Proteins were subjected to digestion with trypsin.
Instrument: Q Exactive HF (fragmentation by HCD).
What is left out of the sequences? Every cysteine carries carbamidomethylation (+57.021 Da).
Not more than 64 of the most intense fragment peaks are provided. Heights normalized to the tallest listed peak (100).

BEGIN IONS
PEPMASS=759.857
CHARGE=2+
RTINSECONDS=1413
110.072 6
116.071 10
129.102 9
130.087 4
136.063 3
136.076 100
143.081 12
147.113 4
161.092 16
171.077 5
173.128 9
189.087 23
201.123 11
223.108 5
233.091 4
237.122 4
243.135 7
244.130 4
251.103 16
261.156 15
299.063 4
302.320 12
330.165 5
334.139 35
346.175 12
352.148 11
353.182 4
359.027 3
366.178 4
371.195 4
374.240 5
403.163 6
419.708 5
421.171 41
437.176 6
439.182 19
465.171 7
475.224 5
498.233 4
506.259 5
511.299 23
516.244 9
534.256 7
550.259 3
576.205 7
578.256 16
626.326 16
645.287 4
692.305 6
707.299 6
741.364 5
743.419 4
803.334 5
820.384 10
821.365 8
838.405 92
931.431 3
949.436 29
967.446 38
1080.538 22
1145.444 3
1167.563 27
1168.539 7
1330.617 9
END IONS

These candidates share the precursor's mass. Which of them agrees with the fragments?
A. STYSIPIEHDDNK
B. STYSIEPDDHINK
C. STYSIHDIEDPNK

Choice B (STYSIEPDDHINK).

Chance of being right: 99%
Peak annotations: 147.11 y1 | 261.16 y2 | 374.24 y3 | 511.30 y4 | 626.33 y5 | 838.41 y7 | 419.71 y7++ | 967.45 y8 | 1080.54 y9 | 1167.56 y10 | 1330.62 y11 | 189.09 b2 | 352.15 b3 | 439.18 b4 | 129.10 y1-H2O | 130.09 y1-NH3 | 244.13 y2-NH3 | 949.44 y8-H2O | 475.22 y8-H2O++ | 171.08 b2-H2O | 334.14 b3-H2O | 421.17 b4-H2O | 534.26 b5-H2O | 161.09 a2 | 173.13 internal-SI-CO | 201.12 internal-SI | 223.11 internal-YS-CO | 233.09 internal-YS-H2O | 243.14 internal-IE | 251.10 internal-YS | 330.17 internal-SIE | 366.18 internal-DHI | 465.17 internal-PDDH | 578.26 internal-PDDHI | 110.07 H immonium | 136.08 Y immonium